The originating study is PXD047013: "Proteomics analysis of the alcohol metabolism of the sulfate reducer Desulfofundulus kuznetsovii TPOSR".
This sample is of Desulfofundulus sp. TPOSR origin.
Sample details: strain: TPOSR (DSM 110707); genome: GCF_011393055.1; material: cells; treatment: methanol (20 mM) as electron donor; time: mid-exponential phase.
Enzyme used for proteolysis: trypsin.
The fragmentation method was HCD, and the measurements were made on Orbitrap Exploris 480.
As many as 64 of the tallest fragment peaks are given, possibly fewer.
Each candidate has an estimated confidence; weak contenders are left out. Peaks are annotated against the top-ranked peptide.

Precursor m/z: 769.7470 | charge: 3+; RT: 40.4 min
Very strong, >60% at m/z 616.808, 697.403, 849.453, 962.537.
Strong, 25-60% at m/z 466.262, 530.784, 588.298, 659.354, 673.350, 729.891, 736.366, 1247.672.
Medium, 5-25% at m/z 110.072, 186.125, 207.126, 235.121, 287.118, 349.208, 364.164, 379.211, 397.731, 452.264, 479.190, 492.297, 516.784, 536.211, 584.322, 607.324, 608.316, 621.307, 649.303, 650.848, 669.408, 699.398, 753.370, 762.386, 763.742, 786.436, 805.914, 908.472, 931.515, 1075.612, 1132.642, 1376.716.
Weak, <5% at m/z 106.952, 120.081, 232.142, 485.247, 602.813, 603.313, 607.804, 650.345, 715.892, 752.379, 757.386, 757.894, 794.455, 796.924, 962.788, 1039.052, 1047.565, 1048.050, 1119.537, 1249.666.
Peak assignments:
mz,ion
232.142,y2 +GR
379.211,y3 +F
492.297,y4 +I
607.324,y5 +D
736.366,y6 +E
849.453,y7 +L
962.537,y8 +L
1075.612,y9 +I
1132.642,y10 +G
1247.672,y11 +D
1376.716,y12 +E
757.386,y13++ +H
805.914,y14++ +P
1047.565,y18++
485.247,b4
584.322,b5 +V
697.403,b6 +I
349.208,b6++
794.455,b7 +P
397.731,b7++
931.515,b8 +H
466.262,b8++
530.784,b9++ +E
588.298,b10++ +D
616.808,b11++ +G
673.350,b12++ +I
729.891,b13++ +L
786.436,b14++ +L
908.472,b16++ +ED
1039.052,y18-NH3++
607.804,b11-H2O++
186.125,a2
669.408,a6
763.742,prec-H2O+++
207.126,internal PH-CO
235.121,internal PH
364.164,internal PHE
479.190,internal PHED
536.211,internal PHEDG
110.072,imm. H
120.081,imm. F
757.894,y13++ M+1
Possible peptides:
- NVDRVIPHEDGILLEDIFGR (confident, 99%)
PTMs: none; Molecular formula: C102H163N29O32; Calculated mass: 2306.2019 Da; Error: +7.5 ppm; Matched intensity: 84%; Cleavages seen: 16 of 19; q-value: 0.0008